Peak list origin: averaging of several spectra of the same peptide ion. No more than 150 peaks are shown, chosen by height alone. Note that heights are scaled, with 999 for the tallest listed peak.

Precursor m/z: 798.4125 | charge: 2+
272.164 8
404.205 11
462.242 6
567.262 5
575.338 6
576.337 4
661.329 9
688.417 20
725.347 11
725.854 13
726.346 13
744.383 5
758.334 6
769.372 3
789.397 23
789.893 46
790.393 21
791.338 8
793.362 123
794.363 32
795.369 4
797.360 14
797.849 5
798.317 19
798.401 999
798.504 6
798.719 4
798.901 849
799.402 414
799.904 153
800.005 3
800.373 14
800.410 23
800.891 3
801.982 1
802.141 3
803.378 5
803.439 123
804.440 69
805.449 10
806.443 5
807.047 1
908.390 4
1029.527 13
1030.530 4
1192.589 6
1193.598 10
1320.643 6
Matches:
- RPAHLLDPEYQEK	very strong, 99%
Monoisotopic mass: 1594.8104 Da | Explained intensity: 95% | Backbone bonds with an ion: 8 of 12
Peak annotations: y(3) (404.205), y(4) (567.262), y(6) (793.362), y(7) (908.390), b(4) (462.242), b(5) (575.338), b(6) (688.417), b(7) (803.439), b(9) (1029.527), b(10) (1192.589), b(11) (1320.643), b(12)²⁺ (725.347), precursor-H2O²⁺ (789.397), precursor-NH3²⁺ (789.893), precursor²⁺ (798.401), b(5) iso1 (576.337), b(12)²⁺ iso1 (725.854), b(12)²⁺ iso2 (726.346), precursor-NH3²⁺ iso1 (790.393), y(6) iso1 (794.363), y(6) iso2 (795.369), precursor²⁺ iso1 (798.901), precursor²⁺ iso2 (799.402), precursor²⁺ iso3 (799.904), b(7) iso1 (804.440), b(7) iso2 (805.449), b(7) iso3 (806.443), b(9) iso1 (1030.530)

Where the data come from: The sample was obtained from Zea mays. Frag. method: CID.